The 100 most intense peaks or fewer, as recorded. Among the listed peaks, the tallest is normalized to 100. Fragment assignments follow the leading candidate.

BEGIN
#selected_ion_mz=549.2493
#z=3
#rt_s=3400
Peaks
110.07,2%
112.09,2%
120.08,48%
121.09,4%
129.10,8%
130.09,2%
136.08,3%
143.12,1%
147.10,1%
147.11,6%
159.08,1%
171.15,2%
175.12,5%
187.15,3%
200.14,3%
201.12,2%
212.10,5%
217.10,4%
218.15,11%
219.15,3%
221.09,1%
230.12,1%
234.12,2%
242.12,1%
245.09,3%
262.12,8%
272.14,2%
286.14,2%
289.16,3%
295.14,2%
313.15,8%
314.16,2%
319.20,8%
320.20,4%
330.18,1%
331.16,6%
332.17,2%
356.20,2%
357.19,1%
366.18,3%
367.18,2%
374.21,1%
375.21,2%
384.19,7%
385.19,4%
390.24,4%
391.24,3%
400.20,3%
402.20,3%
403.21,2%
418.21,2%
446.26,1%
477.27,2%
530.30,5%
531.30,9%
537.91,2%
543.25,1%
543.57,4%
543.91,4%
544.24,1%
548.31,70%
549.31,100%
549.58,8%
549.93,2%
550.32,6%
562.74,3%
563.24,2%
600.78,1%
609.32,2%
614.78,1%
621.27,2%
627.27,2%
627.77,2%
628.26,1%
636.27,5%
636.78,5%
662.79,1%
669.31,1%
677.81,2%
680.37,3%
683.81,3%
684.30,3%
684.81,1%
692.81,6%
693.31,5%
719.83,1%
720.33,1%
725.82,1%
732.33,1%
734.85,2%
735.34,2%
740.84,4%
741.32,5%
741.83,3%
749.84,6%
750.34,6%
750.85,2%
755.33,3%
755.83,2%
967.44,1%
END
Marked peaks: 175.12 [y1] | 418.21 [y3] | 543.25 [y9^2] | 692.81 [y12^2] | 749.84 [y13^2] | 262.12 [b2] | 400.20 [y3-H2O] | 683.81 [y12-H2O^2] | 684.30 [y12-NH3^2] | 740.84 [y13-H2O^2] | 741.32 [y13-NH3^2] | 245.09 [b2-NH3] | 234.12 [a2] | 543.57 [precursor-NH3^3] | 375.21 [internal-AVFG] | 112.09 [immonium R-NH3] | 120.08 [immonium F] | 121.09 [immonium F iso1] | 543.91 [precursor-NH3^3 iso1] | 544.24 [precursor-NH3^3 iso2] | 684.81 [y12-NH3^2 iso1] | 693.31 [y12^2 iso1] | 741.83 [y13-NH3^2 iso1] | 750.34 [y13^2 iso1]
Peptide matches: {"FNEAVFGDNSFNER": 0.80, "FNEAVFGDNSFENR": 0.05}
The peaks leave doubt about the order of one residue pair.
Precursor neutral mass: 1644.726 Da

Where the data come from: The sample was obtained from Saccharomyces cerevisiae. Proteolysis: trypsin. How were the ions fragmented? By HCD.